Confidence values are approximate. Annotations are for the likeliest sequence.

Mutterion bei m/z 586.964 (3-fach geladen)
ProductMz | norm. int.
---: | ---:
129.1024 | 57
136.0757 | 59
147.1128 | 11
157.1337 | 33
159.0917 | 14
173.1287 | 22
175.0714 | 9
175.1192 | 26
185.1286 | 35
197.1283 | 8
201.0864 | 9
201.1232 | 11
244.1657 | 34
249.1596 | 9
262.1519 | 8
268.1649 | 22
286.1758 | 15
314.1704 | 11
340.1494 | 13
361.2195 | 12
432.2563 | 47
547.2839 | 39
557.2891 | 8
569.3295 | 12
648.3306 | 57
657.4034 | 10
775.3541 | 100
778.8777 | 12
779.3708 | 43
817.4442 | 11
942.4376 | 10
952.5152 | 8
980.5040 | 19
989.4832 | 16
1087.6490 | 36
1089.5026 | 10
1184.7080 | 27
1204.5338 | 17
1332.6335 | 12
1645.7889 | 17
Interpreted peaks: y1 +R = 175.1192, y2 +S = 262.1519, y3 +V = 361.2195, y4 +A = 432.2563, y5 +D = 547.2839, y6 +T = 648.3306, y7 +M = 779.3708, y8 +Y = 942.4376, y9 +F = 1089.5026, y10 +D = 1204.5338, y11 +K = 1332.6335, y14 +AEL = 1645.7889, b2 +IA = 185.1286, b3 +E = 314.1704, b7 = 817.4442, b8 +Y = 980.5040, y13-H2O^2 = 778.8777, a2 = 157.1337, a3 = 286.1758, a8 = 952.5152, int AE = 201.0864, immonium Y = 136.0757
Ranking:
* IAELKDFYMTDAVSR | 99%
PTMs: none; Formula: C78H123N19O25S; Intensity explained: 55%; Bonds covered: 14 of 14; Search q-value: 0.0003; Organism: Nematostella vectensis

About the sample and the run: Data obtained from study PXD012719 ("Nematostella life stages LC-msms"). The origin of the sample is Nematostella vectensis. Enzymatic digestion was performed using trypsin. The instrument in this experiment was Q Exactive. Peaks come from MaxQuant's processed lists, in which most multiply charged fragments are given as 1+.